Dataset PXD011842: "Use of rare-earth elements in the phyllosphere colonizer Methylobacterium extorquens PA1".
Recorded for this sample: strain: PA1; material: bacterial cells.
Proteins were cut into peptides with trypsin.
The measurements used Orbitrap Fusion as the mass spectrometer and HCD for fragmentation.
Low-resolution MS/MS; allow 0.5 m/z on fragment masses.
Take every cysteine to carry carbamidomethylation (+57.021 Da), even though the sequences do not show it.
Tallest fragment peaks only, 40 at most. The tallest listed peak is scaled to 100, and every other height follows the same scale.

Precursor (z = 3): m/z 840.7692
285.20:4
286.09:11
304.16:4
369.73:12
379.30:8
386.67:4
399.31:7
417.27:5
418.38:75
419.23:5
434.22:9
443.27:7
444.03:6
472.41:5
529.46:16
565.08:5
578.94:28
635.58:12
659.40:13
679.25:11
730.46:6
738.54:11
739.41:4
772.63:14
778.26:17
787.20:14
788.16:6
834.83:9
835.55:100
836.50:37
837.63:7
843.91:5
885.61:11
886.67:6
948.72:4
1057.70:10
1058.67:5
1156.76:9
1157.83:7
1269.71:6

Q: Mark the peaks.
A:
379.30 → y3
738.54 → y6
369.73 → y6++
835.55 → y7
418.38 → y7++
948.72 → y8
434.22 → b3
659.40 → b6
772.63 → b7
885.61 → b8
1057.70 → b10
529.46 → b10++
1156.76 → b11
578.94 → b11++
1269.71 → b12
635.58 → b12++
679.25 → b13++
787.20 → b15++
417.27 → b3-NH3
778.26 → b15-H2O++
739.41 → y6 M+1
836.50 → y7 M+1
886.67 → b8 M+1
1058.67 → b10 M+1
1157.83 → b11 M+1

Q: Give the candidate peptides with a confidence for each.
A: RYNPGALIGDVISDTLPPFDFGR (prob. 99%)

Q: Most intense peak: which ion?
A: The signal at m/z 835.55 is annotated y7: the last 7 residues (PPFDFGR), charge 1+.